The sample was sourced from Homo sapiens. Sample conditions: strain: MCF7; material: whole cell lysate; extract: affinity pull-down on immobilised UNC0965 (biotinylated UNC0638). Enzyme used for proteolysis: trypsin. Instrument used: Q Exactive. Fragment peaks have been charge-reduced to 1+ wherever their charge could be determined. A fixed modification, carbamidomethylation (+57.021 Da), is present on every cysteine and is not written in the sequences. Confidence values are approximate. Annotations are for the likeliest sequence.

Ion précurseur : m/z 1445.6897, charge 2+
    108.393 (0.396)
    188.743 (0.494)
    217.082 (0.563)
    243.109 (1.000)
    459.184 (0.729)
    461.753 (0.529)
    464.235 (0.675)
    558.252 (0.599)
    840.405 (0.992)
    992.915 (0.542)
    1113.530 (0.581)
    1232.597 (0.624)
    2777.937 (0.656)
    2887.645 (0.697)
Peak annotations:
464.235 → y4
840.405 → y7 +FQT
217.082 → b2 +SE
459.184 → b4 +NQ
558.252 → b5 +V
243.109 → int NQ
Peptide call: SENQVLGQYIENLMSASSVFQTTDTK (tentative)